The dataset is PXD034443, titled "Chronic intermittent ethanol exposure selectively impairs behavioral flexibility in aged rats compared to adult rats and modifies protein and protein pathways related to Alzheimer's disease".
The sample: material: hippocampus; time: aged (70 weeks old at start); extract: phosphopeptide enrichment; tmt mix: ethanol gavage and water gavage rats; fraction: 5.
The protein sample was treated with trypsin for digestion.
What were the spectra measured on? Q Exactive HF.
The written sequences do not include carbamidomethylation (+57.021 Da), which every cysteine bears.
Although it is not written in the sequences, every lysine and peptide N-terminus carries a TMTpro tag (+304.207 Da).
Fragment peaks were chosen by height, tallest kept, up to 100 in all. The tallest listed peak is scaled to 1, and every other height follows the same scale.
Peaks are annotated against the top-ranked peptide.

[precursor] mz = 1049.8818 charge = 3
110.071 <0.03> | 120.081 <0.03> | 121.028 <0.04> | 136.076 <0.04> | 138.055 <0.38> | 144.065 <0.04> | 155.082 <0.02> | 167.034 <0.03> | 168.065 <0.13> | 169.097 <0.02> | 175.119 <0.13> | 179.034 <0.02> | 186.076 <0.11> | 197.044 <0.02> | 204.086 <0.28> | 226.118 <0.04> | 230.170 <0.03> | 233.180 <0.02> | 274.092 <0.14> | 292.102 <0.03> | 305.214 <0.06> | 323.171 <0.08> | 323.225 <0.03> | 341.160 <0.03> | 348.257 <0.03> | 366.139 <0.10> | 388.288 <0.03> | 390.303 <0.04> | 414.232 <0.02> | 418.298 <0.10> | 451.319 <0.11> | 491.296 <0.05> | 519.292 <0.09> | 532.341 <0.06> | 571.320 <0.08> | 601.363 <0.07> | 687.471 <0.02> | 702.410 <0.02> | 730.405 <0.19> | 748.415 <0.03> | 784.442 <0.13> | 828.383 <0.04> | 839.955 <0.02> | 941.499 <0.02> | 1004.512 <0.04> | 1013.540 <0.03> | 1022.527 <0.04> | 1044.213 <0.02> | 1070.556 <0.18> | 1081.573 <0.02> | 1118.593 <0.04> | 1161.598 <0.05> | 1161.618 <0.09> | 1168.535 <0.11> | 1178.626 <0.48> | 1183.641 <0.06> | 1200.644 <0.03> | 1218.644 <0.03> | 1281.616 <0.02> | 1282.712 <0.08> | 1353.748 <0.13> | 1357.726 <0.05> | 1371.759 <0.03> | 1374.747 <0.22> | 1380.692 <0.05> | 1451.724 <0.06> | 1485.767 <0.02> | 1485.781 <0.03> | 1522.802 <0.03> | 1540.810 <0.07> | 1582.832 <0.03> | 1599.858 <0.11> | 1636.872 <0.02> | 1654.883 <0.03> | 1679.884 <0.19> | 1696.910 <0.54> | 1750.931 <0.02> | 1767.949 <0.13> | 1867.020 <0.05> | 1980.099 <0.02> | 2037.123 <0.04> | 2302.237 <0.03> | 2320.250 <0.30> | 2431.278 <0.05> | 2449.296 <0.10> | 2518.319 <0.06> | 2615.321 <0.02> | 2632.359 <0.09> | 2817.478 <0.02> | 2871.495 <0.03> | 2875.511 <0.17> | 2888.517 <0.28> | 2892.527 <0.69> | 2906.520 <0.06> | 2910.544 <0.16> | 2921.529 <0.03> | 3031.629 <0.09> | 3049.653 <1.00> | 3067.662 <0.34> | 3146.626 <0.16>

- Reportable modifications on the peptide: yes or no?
  Yes. To be listed: phosphorylation on S3.

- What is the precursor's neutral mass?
  M = (m/z − 1.00728) × 3 = 3146.624 Da.

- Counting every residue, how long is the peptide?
  26 residues in total.

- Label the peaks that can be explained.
  175.119 y(1)+ +R, 571.320 y(5)+, 784.442 y(7)+ +GR, 1081.573 y(10)+ +PAE, 1178.626 y(11)+ +P, 1374.747 y(13)+ +PV, 1599.858 y(15)+ +PQ, 1696.910 y(16)+ +P, 1767.949 y(17)+ +A, 1867.020 y(18)+ +V, 1980.099 y(19)+ +L, 2037.123 y(20)+ +G, 2320.250 y(22)+ +PW, 2449.296 y(23)+ +E, 418.298 b(1)+ +L, 532.341 b(2)+ +N, 828.383 b(4)+ +S[Phospho]E, 1168.535 b(7)+ +PWG, 1281.616 b(8)+ +L, 1380.692 b(9)+ +V, 1451.724 b(10)+ +A, 1161.598 y(11)-NH3+, 1357.726 y(13)-NH3+, 1485.781 y(14)-NH3+, 1582.832 y(15)-NH3+, 1679.884 y(16)-NH3+, 839.955 y(16)-H2O++, 1750.931 y(17)-NH3+, 2302.237 y(22)-H2O+, 2431.278 y(23)-H2O+, 2518.319 y(24)-H3PO4+, 2632.359 y(25)-H3PO4+, 601.363 b(3)-H3PO4+, 730.405 b(4)-H3PO4+, 1013.540 b(6)-H3PO4+, 1070.556 b(7)-H3PO4+, 1183.641 b(8)-H3PO4+, 1282.712 b(9)-H3PO4+, 1353.748 b(10)-H3PO4+, 390.303 a(1)+, 1044.213 precursor-NH3+++, 155.082 internal PG, 169.097 internal AP, 226.118 internal PQ, 323.171 internal PPQ, 341.160 internal PWG, 519.292 internal PPQPV, 305.214 cleaved tag

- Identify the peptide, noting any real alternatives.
  LNS[Phospho]EPWGLVAPPQPVPPAEGRPGLER (99%)